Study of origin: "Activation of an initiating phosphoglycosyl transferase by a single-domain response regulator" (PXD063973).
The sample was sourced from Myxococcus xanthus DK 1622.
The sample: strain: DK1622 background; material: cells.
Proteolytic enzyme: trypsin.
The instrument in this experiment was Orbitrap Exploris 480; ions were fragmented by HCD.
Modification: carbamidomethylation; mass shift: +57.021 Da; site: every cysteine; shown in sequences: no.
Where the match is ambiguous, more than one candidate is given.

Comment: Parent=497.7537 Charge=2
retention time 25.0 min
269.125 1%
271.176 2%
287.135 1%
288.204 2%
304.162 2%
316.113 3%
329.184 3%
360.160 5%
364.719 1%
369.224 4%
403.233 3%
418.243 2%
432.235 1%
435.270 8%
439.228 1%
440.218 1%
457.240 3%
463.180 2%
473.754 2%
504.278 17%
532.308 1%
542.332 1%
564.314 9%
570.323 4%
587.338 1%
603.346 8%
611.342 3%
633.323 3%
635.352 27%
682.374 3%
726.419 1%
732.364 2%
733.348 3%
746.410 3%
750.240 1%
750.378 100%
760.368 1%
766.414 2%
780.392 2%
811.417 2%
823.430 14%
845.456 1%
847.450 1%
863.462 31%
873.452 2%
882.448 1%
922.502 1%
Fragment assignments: 271.176 y2-17; 288.204 y2; 316.113 internal-DAE; 360.160 b3; 418.243 y3-17; 432.235 y7^2; 435.270 y3; 463.180 internal-DAEF; 564.314 y4; 635.352 y5; 732.364 y6-18; 733.348 y6-17; 750.378 y6; 845.456 y7-18; 863.462 y7
What it could be: {"MLDAEFIR": "99%"}
PTMs: none
Mass error: -2.5 ppm
Intensity explained: 68%
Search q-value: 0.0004
From protein: BolA/YrbA family protein (MXAN_2023, Q1DAS1)
Position in protein: 1-8
Organism: Myxococcus xanthus
Measured neutral mass: 993.493 Da
Another precursor seems to contribute: LQSQLVGYVTVER (3+, m/z 497.94): 304.162 y2; 329.184 b3; 403.233 y3; 457.240 b4; 504.278 y4; 570.323 b5; 603.346 y5; 726.419 b7; 766.414 y6; 823.430 y7; 922.502 y8